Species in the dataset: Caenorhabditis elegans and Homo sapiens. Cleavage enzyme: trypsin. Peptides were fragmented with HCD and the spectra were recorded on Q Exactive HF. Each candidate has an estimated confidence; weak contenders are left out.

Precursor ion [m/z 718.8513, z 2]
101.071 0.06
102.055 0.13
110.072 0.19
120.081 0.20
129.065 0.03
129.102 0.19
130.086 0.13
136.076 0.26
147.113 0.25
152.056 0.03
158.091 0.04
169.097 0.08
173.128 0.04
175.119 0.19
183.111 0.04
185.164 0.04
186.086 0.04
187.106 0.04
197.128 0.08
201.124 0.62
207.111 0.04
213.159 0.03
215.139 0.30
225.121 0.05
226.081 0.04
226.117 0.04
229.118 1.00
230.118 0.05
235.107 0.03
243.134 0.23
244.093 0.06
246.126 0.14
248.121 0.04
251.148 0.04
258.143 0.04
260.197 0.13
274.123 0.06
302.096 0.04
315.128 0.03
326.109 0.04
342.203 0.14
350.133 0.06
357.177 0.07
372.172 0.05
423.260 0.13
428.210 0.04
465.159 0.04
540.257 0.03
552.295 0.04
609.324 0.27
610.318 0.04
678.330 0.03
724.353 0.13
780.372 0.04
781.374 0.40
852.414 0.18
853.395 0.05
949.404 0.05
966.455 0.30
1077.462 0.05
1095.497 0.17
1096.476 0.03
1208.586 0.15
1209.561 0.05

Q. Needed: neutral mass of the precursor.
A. Applying (m/z − 1.00728) × 2 yields 1435.688 Da.

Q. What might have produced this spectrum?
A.
1) VELENAGN[+0.9840]GEYLK | very strong, 99%

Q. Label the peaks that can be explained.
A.
mz,ion
229.118,b2
201.124,a2
781.374,y7
215.139,EL-CO internal
966.455,y9
609.324,y5
136.076,immonium Y
147.113,y1
243.134,EL internal
129.102,y1-H2O
852.414,y8
1095.497,y10
1208.586,y11
342.203,b3
260.197,y2
423.260,y3
130.086,y1-NH3
724.353,y6
102.055,immonium E
357.177,LEN internal
350.133,GEY internal
244.093,EN internal
101.071,AG-CO internal
186.086,NA internal
158.091,NA-CO internal
465.159,N[+0.9840]GEY internal
226.081,EN-H2O internal
129.065,AG internal
315.128,ENA internal

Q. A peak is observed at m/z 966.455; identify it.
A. m/z 966.455 = y9; the last 9 residues (NAGNGEYLK), charge 1+.